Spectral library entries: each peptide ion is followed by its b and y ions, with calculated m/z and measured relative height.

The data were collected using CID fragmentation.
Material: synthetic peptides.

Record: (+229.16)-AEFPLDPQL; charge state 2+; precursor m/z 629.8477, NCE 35
```text
902.482 / 100 "b6"
357.213 / 48 "y3"
577.318 / 14 "b3"
682.377 / 13 "y6"
787.455 / 13 "b5"
472.240 / 9 "y4"
260.160 / 3 "y2"
430.250 / 2 "b2"
585.324 / 2 "y5"
829.445 / 2 "y7"
999.535 / 2 "b7"
```

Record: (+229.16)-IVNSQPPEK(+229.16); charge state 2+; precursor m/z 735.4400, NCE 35
```text
699.424 / 100 "y4"
771.456 / 62 "b5"
376.276 / 17 "y1"
1127.626 / 16 "y8"
643.398 / 14 "b4"
1028.557 / 14 "y7"
343.254 / 12 "b1"
556.366 / 11 "b3"
602.371 / 11 "y3"
442.323 / 10 "b2"
1094.604 / 9 "b8"
914.514 / 8 "y6"
505.318 / 5 "y2"
827.482 / 4 "y5"
868.509 / 3 "b6"
414.245 / 1 "y5^2"
```

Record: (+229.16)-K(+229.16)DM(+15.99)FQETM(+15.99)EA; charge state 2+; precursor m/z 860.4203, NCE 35
```text
815.896 / 100 "b9^2"
702.455 / 85 "b2"
751.375 / 83 "b8^2"
627.334 / 54 "b6^2"
677.857 / 32 "b7^2"
1253.660 / 16 "b6"
562.812 / 14 "b5^2"
587.428 / 14 "b1"
1124.617 / 13 "b5"
1018.386 / 12 "y8"
996.559 / 10 "b4"
467.181 / 8 "y4"
1354.708 / 6 "b7"
366.133 / 4 "y3"
1501.743 / 4 "b8"
724.282 / 3 "y6"
849.490 / 3 "b3"
596.223 / 2 "y5"
871.350 / 1 "y7"
1133.413 / 1 "y9"
```

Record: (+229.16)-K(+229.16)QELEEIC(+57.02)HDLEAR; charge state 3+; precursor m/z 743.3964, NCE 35
```text
870.953 / 100 "b10^2"
1328.783 / 80 "b7"
992.017 / 77 "b12^2"
715.487 / 63 "b2"
1142.526 / 63 "y9"
608.353 / 60 "b6^2"
488.283 / 50 "y4"
1027.535 / 37 "b13^2"
900.399 / 33 "y7"
422.768 / 30 "b3^2"
543.832 / 30 "b5^2"
603.310 / 30 "y5"
692.830 / 27 "y11^2"
664.895 / 23 "b7^2"
927.495 / 23 "b11^2"
1013.483 / 23 "y8"
571.767 / 20 "y9^2"
813.440 / 20 "b9^2"
246.156 / 17 "y2"
1086.656 / 17 "b5"
821.380 / 13 "y13^2"
844.529 / 13 "b3"
479.310 / 10 "b4^2"
587.428 / 10 "b1"
358.247 / 7 "b2^2"
375.199 / 7 "y3"
450.703 / 7 "y7^2"
507.245 / 7 "y8^2"
957.613 / 7 "b4"
1215.698 / 7 "b6"
744.910 / 3 "b8^2"
1271.568 / 3 "y10"
1384.653 / 3 "y11"
```

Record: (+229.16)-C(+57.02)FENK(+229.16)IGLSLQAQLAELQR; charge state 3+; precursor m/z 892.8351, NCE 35
```text
874.992 / 100 "b11^2"
857.484 / 72 "y7"
710.905 / 65 "b8^2"
974.540 / 56 "b13^2"
625.852 / 53 "b6^2"
654.363 / 53 "b7^2"
754.421 / 51 "b9^2"
810.963 / 51 "b10^2"
569.310 / 49 "b5^2"
1251.693 / 46 "b18^2"
928.521 / 39 "y8"
1031.082 / 39 "b14^2"
1066.601 / 37 "b15^2"
1056.580 / 35 "y9"
1256.696 / 32 "y11"
1426.801 / 30 "y13"
729.425 / 21 "y6"
1131.122 / 21 "b16^2"
616.341 / 19 "y5"
910.511 / 19 "b12^2"
1144.152 / 19 "y18^2"
666.312 / 18 "b3"
1006.097 / 18 "y16^2"
1169.664 / 18 "y10"
1187.664 / 18 "b17^2"
416.262 / 16 "y3"
949.075 / 16 "y15^2"
545.304 / 12 "y4"
1250.697 / 12 "b6"
780.355 / 11 "b4"
1070.618 / 11 "y17^2"
390.201 / 9 "b1"
713.904 / 9 "y13^2"
1539.885 / 9 "y14"
537.269 / 7 "b2"
685.394 / 7 "y12^2"
1137.613 / 7 "b5"
1369.780 / 7 "y12"
528.793 / 5 "y9^2"
1307.718 / 5 "b7"
1620.918 / 5 "b10"
585.336 / 4 "y10^2"
1420.802 / 4 "b8"
1507.834 / 4 "b9"
303.178 / 2 "y2"
365.216 / 2 "y6^2"
```

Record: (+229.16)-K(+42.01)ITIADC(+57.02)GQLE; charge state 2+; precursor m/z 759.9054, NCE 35
```text
686.379 / 100 "b10^2"
727.492 / 50 "b4"
629.837 / 35 "b9^2"
798.529 / 16 "b5"
913.556 / 11 "b6"
513.360 / 9 "b2"
721.282 / 9 "y6"
792.319 / 8 "y7"
1258.666 / 8 "b9"
400.276 / 4 "b1"
457.281 / 4 "b6^2"
537.297 / 4 "b7^2"
606.255 / 4 "y5"
614.407 / 4 "b3"
1006.451 / 4 "y9"
1073.586 / 4 "b7"
261.145 / 3 "y2"
565.807 / 2 "b8^2"
905.403 / 2 "y8"
1130.608 / 2 "b8"
446.225 / 1 "y4"
```

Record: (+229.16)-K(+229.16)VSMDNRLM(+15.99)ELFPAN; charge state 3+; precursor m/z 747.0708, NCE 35
```text
970.031 / 100 "b12^2"
896.497 / 25 "b11^2"
510.302 / 11 "b5^2"
690.346 / 10 "y6"
301.151 / 8 "y3"
1054.076 / 7 "b14^2"
839.955 / 6 "b10^2"
645.374 / 5 "b7^2"
701.916 / 4 "b8^2"
587.428 / 3 "b1"
1019.596 / 3 "b5"
448.219 / 2 "y4"
567.323 / 2 "b6^2"
610.808 / 2 "y10^2"
668.322 / 2 "y11^2"
733.842 / 2 "y12^2"
775.433 / 2 "b9^2"
1335.636 / 2 "y11"
343.752 / 1 "b2^2"
561.303 / 1 "y5"
686.497 / 1 "b2"
837.381 / 1 "y7"
1220.609 / 1 "y10"
```